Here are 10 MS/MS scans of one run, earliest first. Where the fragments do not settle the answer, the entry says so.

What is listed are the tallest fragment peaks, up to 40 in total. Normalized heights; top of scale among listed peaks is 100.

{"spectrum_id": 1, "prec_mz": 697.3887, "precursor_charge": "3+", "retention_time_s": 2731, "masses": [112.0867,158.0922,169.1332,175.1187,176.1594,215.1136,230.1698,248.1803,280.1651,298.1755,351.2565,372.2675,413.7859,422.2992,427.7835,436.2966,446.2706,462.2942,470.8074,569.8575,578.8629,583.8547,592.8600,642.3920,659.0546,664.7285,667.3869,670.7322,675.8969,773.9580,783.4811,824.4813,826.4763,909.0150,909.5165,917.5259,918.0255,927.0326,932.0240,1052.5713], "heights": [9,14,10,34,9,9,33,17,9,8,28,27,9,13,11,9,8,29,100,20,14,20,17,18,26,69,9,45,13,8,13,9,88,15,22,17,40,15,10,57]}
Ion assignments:
y1 175.1187
y4 446.2706
y6 642.3920
y8 826.4763
y10 1052.5713
b2^2 372.2675
b3^2 436.2966
y1-NH3 158.0922
y2-NH3 215.1136
b3-NH3^2 427.7835
b4-H3PO4^2 470.8074
b6-H3PO4^2 583.8547
b8-H3PO4^2 675.8969
b10-H3PO4^2 773.9580
b11-H3PO4^2 824.4813
precursor-H3PO4^3 664.7285
int(PVT-H2O) 280.1651
int(PVT) 298.1755
immonium R-NH3 112.0867
cleaved tag 230.1698
Candidate sequences:
  [TMT6plex]-K[TMT6plex]RQS[Phospho]PEPSPVTLGR [high]
Modifications: a TMT 6/10/11-plex tag on the N-terminus, a TMT 6/10/11-plex tag on K1 and phosphorylation on S4; Backbone bonds with an ion: 7 of 13

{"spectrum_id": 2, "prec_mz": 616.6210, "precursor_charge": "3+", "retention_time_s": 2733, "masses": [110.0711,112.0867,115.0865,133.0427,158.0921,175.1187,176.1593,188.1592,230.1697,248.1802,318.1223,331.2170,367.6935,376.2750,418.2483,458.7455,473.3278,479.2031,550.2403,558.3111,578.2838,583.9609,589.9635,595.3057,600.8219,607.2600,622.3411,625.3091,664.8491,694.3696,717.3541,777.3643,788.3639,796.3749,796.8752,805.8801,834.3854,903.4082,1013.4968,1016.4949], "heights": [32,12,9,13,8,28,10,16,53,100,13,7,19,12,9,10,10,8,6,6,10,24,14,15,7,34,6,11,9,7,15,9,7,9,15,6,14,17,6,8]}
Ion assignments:
y1 175.1187
y4 479.2031
y5 550.2403
y6 607.2600
y8 777.3643
y9 834.3854
b1 331.2170
b2 418.2483
b3 578.2838
b4^2 367.6935
y1-NH3 158.0921
y2-NH3 318.1223
y10-H3PO4 903.4082
y11-H3PO4 1016.4949
b4-NH3 717.3541
b6-H3PO4^2 458.7455
b10-H3PO4^2 600.8219
b12-H3PO4^2 664.8491
precursor-H3PO4^3 583.9609
immonium R-NH3 112.0867
immonium C(cam) 133.0427
cleaved tag 230.1697
Candidate sequences:
  [TMT6plex]-TSC[Carbamidomethyl]RLS[Phospho]GGLGAGSC[Carbamidomethyl]R [high]
Modifications: a TMT 6/10/11-plex tag on the N-terminus, carbamidomethylation on C3, phosphorylation on S6 and carbamidomethylation on C14; Backbone bonds with an ion: 10 of 14

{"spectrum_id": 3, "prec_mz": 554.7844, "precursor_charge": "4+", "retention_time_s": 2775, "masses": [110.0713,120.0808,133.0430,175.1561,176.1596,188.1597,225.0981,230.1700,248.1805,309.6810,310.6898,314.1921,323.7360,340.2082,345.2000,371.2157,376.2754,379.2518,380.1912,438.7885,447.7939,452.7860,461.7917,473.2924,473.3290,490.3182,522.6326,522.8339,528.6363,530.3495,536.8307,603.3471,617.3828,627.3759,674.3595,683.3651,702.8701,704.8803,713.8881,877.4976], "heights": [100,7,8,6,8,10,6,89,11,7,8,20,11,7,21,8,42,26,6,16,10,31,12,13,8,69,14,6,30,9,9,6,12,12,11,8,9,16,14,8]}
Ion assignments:
y1 376.2754
y2 490.3182
y3 627.3759
y3^2 314.1921
y2-NH3 473.2924
b3-H3PO4^2 379.2518
b4-H3PO4^2 452.7860
b6-H3PO4^2 536.8307
b8-H3PO4^2 674.3595
b9-H3PO4^2 702.8701
int(SH) 225.0981
immonium H 110.0713
immonium F 120.0808
immonium C(cam) 133.0430
cleaved tag 230.1700
Candidate sequences:
  [TMT6plex]-S[Phospho]K[TMT6plex]TFPAC[Carbamidomethyl]DGSHNK[TMT6plex] [low]
  [TMT6plex]-SK[TMT6plex]T[Phospho]FPAC[Carbamidomethyl]DGSHNK[TMT6plex] [low]
These differ only in where the modification sits.

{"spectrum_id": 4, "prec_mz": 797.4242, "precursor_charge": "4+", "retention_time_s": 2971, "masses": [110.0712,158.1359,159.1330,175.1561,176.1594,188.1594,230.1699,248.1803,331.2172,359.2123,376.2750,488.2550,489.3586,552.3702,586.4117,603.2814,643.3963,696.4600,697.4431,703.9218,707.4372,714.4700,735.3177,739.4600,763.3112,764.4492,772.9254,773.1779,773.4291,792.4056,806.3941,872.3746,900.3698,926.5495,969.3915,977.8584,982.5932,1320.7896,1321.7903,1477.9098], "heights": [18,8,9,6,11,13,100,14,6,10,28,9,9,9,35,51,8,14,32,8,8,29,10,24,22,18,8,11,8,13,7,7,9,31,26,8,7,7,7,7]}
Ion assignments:
y1 376.2750
y2 489.3586
y3 586.4117
y4 714.4700
y6 926.5495
y9 1477.9098
y9^2 739.4600
y13^3 707.4372
b1 359.2123
b2 488.2550
b3 603.2814
b4 763.3112
b5 900.3698
y4-H2O 696.4600
y4-NH3 697.4431
b6-H3PO4 969.3915
b10-H3PO4^2 806.3941
a1 331.2172
a4 735.3177
a5 872.3746
precursor-H3PO4^4 772.9254
int(K[TMT6plex]PP) 552.3702
int(PTSK[TMT6plex]) 643.3963
int(PPK[TMT6plex]PD) 764.4492
immonium H 110.0712
cleaved tag 230.1699
precursor-H3PO4^4 M+1 773.1779
precursor-H3PO4^4 M+2 773.4291
Candidate sequences:
  [TMT6plex]-EEDC[Carbamidomethyl]HS[Phospho]PTSK[TMT6plex]PPK[TMT6plex]PDQPLK[TMT6plex] [fairly high]
  [TMT6plex]-EEDC[Carbamidomethyl]HSPT[Phospho]SK[TMT6plex]PPK[TMT6plex]PDQPLK[TMT6plex] [very low]
  [TMT6plex]-EEDC[Carbamidomethyl]HSPTS[Phospho]K[TMT6plex]PPK[TMT6plex]PDQPLK[TMT6plex] [very low]
These differ only in where the modification sits.
Modifications: a TMT 6/10/11-plex tag on the N-terminus, carbamidomethylation on C4, phosphorylation on S6, a TMT 6/10/11-plex tag on K10, a TMT 6/10/11-plex tag on K13 and a TMT 6/10/11-plex tag on K19; Backbone bonds with an ion: 12 of 18

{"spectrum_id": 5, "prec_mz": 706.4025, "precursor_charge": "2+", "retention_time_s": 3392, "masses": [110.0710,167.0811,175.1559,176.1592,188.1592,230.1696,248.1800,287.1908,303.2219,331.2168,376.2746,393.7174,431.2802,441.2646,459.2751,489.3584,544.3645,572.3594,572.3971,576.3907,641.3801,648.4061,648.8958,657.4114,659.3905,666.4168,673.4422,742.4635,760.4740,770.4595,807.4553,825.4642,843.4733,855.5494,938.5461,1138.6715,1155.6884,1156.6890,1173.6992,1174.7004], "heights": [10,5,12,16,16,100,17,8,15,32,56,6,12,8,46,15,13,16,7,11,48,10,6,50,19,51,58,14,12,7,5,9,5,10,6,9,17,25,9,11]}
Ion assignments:
y1 376.2746
y2 489.3584
y3 576.3907
y4 673.4422
b1 331.2168
b2 459.2751
b3 572.3594
y5-H3PO4 742.4635
y6-H3PO4 855.5494
b2-H2O 441.2646
b4-H3PO4 641.3801
b6-H3PO4 825.4642
b7-H3PO4 938.5461
a1 303.2219
a2 431.2802
a3 544.3645
precursor-H3PO4^2 657.4114
cleaved tag 230.1696
Candidate sequences:
  [TMT6plex]-TQLS[Phospho]PSIK[TMT6plex] [high]
Modifications: a TMT 6/10/11-plex tag on the N-terminus, phosphorylation on S4 and a TMT 6/10/11-plex tag on K8; Backbone bonds with an ion: 7 of 7

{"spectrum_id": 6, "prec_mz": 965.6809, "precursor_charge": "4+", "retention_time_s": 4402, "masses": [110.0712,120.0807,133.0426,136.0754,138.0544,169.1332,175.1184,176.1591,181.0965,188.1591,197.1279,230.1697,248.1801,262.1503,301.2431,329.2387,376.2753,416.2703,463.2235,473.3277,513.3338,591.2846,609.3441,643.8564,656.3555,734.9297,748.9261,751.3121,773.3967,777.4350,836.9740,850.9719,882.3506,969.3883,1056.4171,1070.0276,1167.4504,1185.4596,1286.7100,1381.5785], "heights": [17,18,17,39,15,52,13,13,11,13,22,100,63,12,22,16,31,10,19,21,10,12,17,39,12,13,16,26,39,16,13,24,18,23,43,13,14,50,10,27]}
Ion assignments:
y1 175.1184
y2 262.1503
y4 463.2235
y5 591.2846
y6 751.3121
y7 882.3506
y8 969.3883
y9 1056.4171
y10 1185.4596
y12 1381.5785
b1 329.2387
b2 416.2703
b5 773.3967
b7^2 609.3441
y10-H2O 1167.4504
b8-H3PO4 1286.7100
b8-H3PO4^2 643.8564
b10-H3PO4^2 748.9261
b11-H3PO4^2 777.4350
b12-H3PO4^2 850.9719
b15-H3PO4^2 1070.0276
a1 301.2431
int(PV-CO) 169.1332
int(PV) 197.1279
immonium F 120.0807
immonium C(cam) 133.0426
immonium Y 136.0754
cleaved tag 230.1697
Candidate sequences:
  [TMT6plex]-VSNQDSK[TMT6plex]S[Phospho]PLGFYC[Carbamidomethyl]DQNPVESSMC[Carbamidomethyl]QSNSR [fairly high]
Modifications: a TMT 6/10/11-plex tag on the N-terminus, a TMT 6/10/11-plex tag on K7, phosphorylation on S8, carbamidomethylation on C14 and carbamidomethylation on C24; Backbone bonds with an ion: 14 of 28

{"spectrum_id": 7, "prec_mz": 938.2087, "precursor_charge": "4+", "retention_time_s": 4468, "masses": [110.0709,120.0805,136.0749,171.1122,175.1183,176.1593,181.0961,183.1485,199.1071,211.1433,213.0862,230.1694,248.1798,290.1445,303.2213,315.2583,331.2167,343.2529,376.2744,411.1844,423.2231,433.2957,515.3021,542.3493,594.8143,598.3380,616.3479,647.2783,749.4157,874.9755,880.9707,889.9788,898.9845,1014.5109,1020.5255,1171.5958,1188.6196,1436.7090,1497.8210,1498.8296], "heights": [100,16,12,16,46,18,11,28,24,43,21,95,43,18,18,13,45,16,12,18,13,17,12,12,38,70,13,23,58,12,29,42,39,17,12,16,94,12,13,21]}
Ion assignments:
y1 175.1183
y2 290.1445
y5 647.2783
y8 1188.6196
y8^2 594.8143
y11 1497.8210
y11^2 749.4157
b1 331.2167
b3 515.3021
b4 616.3479
y8-NH3 1171.5958
b4-H2O 598.3380
a1 303.2213
int(TP-CO) 171.1122
int(TP-H2O) 181.0961
int(PL-CO) 183.1485
int(TP) 199.1071
int(PL) 211.1433
int(PD) 213.0862
int(PTPD) 411.1844
int(PDPL) 423.2231
int(PSK[TMT6plex]) 542.3493
immonium H 110.0709
immonium F 120.0805
immonium Y 136.0749
cleaved tag 230.1694
y11 M+1 1498.8296
Candidate sequences:
  [TMT6plex]-TPSTPQS[Phospho]QHFYQMPTPDPLVPSK[TMT6plex]PMEDR [low]
  [TMT6plex]-TPSTPQSQHFY[Phospho]QMPTPDPLVPSK[TMT6plex]PMEDR [very low]
  [TMT6plex]-TPSTPQSQHFYQMPT[Phospho]PDPLVPSK[TMT6plex]PMEDR [very low]
  [TMT6plex]-TPST[Phospho]PQSQHFYQMPTPDPLVPSK[TMT6plex]PMEDR [very low]
These differ only in where the modification sits.

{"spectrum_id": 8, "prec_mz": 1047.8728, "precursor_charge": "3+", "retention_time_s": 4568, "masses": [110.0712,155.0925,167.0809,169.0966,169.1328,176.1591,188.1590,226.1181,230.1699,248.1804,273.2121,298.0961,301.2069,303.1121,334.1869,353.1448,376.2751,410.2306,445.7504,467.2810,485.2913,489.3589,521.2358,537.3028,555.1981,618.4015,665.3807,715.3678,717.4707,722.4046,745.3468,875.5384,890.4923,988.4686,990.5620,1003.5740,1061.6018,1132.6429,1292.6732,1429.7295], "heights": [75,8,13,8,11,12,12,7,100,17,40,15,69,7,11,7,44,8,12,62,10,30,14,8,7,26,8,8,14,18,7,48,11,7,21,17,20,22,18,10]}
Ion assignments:
y1 376.2751
y2 489.3589
y3 618.4015
y4 717.4707
y6 875.5384
y7 990.5620
y8 1061.6018
y9 1132.6429
y10 1292.6732
y11^2 715.3678
b1 301.2069
b8 988.4686
b13 1429.7295
b3-H3PO4 467.2810
b5-H3PO4 665.3807
b5-H2O 745.3468
b6-H3PO4 722.4046
b8-H3PO4 890.4923
b9-H3PO4 1003.5740
a1 273.2121
int(PA) 169.0966
int(GPA) 226.1181
int(HC[Carbamidomethyl]) 298.0961
int(C[Carbamidomethyl]AA) 303.1121
int(PVH) 334.1869
int(PTGPAL) 537.3028
immonium H 110.0712
cleaved tag 230.1699
Candidate sequences:
  [TMT6plex]-APS[Phospho]PTGPALISGASPVHC[Carbamidomethyl]AADGTVELK[TMT6plex] [medium]
  [TMT6plex]-APSPT[Phospho]GPALISGASPVHC[Carbamidomethyl]AADGTVELK[TMT6plex] [very low]
These differ only in where the modification sits.

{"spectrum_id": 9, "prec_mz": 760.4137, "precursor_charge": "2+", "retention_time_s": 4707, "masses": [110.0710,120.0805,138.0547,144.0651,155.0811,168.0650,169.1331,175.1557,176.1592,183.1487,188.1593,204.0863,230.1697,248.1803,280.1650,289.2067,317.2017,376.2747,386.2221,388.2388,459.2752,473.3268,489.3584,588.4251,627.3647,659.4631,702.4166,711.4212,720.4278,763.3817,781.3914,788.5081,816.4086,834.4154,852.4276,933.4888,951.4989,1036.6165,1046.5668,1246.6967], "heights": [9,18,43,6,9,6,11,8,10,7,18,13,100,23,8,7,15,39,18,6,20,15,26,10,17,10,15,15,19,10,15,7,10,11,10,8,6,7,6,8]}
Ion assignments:
y1 376.2747
y2 489.3584
y3 588.4251
y4 659.4631
y5 788.5081
y7 1036.6165
b1 317.2017
b2-H3PO4 386.2221
b5-H3PO4 763.3817
b6-H3PO4 834.4154
b7-H3PO4 933.4888
b8-H3PO4 1046.5668
a1 289.2067
precursor-H3PO4^2 711.4212
immonium F 120.0805
cleaved tag 230.1697
Candidate sequences:
  [TMT6plex]-SS[Phospho]TFEAVLK[TMT6plex] [fairly high]
Modifications: a TMT 6/10/11-plex tag on the N-terminus, phosphorylation on S2 and a TMT 6/10/11-plex tag on K9; Backbone bonds with an ion: 7 of 8

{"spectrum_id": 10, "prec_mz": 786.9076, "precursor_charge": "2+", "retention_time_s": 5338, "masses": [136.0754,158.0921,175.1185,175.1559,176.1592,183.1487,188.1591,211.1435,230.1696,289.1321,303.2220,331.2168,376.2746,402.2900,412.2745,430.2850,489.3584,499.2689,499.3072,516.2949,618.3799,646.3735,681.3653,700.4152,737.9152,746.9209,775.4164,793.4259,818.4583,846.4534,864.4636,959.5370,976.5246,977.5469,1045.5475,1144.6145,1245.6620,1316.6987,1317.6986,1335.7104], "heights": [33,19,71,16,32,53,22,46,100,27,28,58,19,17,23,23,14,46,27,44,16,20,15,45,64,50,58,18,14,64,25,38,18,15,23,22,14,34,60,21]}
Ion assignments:
y1 175.1185
y4 516.2949
y6 700.4152
y8 976.5246
b1 331.2168
b2 430.2850
y1-NH3 158.0921
y2-NH3 289.1321
y4-NH3 499.2689
y9-H3PO4 1045.5475
y10-H3PO4 1144.6145
b2-H2O 412.2745
b3-H3PO4 499.3072
b4-H3PO4 646.3735
b5-H3PO4 775.4164
b6-H3PO4 846.4534
b7-H3PO4 959.5370
a1 303.2220
a2 402.2900
precursor-H3PO4^2 737.9152
int(LP-CO) 183.1487
int(LP) 211.1435
cleaved tag 230.1696
Candidate sequences:
  [TMT6plex]-TVS[Phospho]FEALPIMR [high]
Modifications: a TMT 6/10/11-plex tag on the N-terminus and phosphorylation on S3; Backbone bonds with an ion: 6 of 10

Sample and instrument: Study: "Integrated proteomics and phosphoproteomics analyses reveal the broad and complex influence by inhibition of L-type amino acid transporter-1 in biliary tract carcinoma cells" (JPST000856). The sample derives from Homo sapiens. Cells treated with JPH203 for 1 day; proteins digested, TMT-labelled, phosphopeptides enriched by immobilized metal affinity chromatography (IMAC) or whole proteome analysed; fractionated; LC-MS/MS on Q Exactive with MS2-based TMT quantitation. Recorded for this sample: strain: KKU-213; material: biliary tract cancer cells; extract: IMAC phosphopeptide enrichment. Digested with trypsin. Instrument used: Q Exactive.